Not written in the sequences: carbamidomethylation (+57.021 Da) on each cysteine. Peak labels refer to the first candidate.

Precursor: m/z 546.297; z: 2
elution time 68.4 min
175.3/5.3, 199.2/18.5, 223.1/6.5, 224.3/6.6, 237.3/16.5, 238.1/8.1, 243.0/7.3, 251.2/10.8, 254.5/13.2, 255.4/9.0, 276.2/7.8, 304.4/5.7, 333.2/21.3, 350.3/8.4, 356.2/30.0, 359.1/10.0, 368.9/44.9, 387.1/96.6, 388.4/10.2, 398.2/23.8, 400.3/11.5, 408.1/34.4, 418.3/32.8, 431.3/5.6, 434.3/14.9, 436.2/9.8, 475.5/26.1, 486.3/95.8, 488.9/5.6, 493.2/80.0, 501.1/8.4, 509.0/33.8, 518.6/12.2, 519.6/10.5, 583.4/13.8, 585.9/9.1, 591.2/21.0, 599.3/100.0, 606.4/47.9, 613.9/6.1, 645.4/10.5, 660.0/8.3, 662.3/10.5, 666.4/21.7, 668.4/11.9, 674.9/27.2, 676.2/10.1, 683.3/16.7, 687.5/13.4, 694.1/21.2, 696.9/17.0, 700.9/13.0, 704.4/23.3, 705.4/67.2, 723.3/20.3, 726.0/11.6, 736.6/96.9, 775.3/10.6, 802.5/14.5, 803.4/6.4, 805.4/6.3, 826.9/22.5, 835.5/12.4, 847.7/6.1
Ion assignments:
* 387.1 = y3
* 486.3 = y4
* 599.3 = y5
* 736.6 = y6
* 368.9 = y6++
* 835.5 = y7
* 418.3 = y7++
* 356.2 = b3
* 493.2 = b4
* 606.4 = b5
* 705.4 = b6
* 802.5 = b7
* 803.4 = b7 isotope
Possible sequences:
1) [Formyl]-IDVHLVPDR (probable, 90%)
Molecular formula: C48H78N14O15 | Calculated monoisotopic mass: 1090.5771 Da | Cleavages seen: 6 of 8 | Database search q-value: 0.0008 | Source protein: Complement factor H (CFH, P08603) | Protein positions: 574-582 | Species: Homo sapiens | Order taken from the database: I1-D2, D8-R9

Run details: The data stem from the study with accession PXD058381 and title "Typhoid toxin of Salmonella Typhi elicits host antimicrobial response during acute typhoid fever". The biological material was derived from Homo sapiens. The protease here was trypsin. Note that the data were acquired on LTQ Orbitrap Elite with CID fragmentation. Fragment masses are of low resolution, good to about 0.5 m/z.